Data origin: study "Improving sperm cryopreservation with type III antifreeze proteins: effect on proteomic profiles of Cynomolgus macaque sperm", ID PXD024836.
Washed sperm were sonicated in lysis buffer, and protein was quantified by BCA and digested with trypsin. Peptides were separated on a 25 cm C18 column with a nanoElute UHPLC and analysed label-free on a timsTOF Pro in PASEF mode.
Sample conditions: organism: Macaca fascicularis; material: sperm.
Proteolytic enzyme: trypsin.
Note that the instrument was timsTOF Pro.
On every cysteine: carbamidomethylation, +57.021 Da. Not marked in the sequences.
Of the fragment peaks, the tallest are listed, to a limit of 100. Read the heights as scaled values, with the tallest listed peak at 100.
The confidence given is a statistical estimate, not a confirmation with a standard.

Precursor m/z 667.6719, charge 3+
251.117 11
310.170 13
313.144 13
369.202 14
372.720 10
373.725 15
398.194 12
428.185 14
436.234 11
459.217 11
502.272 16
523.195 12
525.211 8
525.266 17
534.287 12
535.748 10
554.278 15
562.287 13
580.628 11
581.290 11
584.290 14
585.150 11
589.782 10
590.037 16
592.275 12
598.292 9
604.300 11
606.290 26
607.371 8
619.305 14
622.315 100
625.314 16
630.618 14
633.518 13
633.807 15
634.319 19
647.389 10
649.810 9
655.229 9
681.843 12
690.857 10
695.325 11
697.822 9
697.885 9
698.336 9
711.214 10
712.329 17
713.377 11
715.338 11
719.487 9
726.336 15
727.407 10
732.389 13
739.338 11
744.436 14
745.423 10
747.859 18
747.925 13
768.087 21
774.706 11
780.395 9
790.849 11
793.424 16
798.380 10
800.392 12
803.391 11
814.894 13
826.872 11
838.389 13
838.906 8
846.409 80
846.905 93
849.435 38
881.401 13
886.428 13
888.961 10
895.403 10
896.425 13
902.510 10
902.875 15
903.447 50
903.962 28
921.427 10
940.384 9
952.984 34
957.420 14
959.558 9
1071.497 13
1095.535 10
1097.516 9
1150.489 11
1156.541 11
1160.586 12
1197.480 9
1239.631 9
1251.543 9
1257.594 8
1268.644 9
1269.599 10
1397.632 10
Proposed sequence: PVLPTVHYNMGGIPTNYK
Probability correct: 0.90
Other contenders: -
PTMs: none; Molecular formula: C92H141N23O25S; Calculated mass: 2000.0190 Da; Mass error: -12.5 ppm; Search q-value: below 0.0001; Neutral mass: 1999.994 Da; Cleavage: one end was not made by the enzyme
Assigned peaks:
310.170 → y2
525.266 → y4
622.315 → y5
849.435 → y8
1257.594 → y11
697.822 → y12^2
846.409 → y15^2
607.371 → b6
744.436 → b7
372.720 → b7^2
633.807 → b12^2
604.300 → y5-H2O
502.272 → b9-H2O^2
625.314 → b12-NH3^2
681.843 → b13-NH3^2
780.395 → b15-H2O^2
598.292 → internal-PTVHY
712.329 → internal-PTVHYN
846.905 → y15^2 iso1